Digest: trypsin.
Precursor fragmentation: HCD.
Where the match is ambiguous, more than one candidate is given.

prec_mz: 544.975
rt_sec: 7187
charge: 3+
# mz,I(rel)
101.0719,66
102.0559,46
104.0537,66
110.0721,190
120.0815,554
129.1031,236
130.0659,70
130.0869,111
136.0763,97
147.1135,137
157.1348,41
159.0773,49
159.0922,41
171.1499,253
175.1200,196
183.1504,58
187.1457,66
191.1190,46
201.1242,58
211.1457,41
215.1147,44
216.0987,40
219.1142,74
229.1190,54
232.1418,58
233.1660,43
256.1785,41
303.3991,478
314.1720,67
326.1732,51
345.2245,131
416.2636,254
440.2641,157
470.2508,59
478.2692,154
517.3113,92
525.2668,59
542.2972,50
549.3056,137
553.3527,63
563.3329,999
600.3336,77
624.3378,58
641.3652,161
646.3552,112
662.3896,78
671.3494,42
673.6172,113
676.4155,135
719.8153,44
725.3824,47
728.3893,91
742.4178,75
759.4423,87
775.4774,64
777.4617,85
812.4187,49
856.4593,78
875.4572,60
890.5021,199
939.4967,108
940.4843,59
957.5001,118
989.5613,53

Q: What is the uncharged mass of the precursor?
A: Evaluating 3 × (m/z − 1.00728) gives 1631.903 Da.

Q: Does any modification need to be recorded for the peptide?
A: Negative.

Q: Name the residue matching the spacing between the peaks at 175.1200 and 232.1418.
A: gap=57.0218; residue=glycine (G); residue mass=57.0215

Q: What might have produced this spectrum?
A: KDIANVTNTIFALGR, 0.99

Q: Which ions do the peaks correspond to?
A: 563.3329 = y5, 120.0815 = imm(F), 416.2636 = y4, 175.1200 = y1, 641.3652 = b6, 676.4155 = y6, 345.2245 = y3, 957.5001 = b9, 939.4967 = b9-18, 777.4617 = y7, 856.4593 = b8, 600.3336 = b11-18^2, 742.4178 = b7, 219.1142 = int FA, 525.2668 = b5-17, 470.2508 = b9-18^2, 940.4843 = b9-17, 232.1418 = y2, 201.1242 = int VT, 624.3378 = b6-17, 229.1190 = int DI, 542.2972 = b5, 725.3824 = b7-17, 191.1190 = int FA-28, 215.1147 = y2-17, 216.0987 = int TN

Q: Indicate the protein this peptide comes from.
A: Muscle-specific protein 20 (Mp20, P14318), residues 106 to 120.

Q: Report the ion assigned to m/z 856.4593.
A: At m/z 856.4593 the ion is b8, which denotes the first 8 residues (KDIANVTN), charge 1+.

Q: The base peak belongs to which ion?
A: At m/z 563.3329 the ion is y5, which denotes the last 5 residues (FALGR), charge 1+.

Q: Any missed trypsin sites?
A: The number of missed sites is 1: after K1.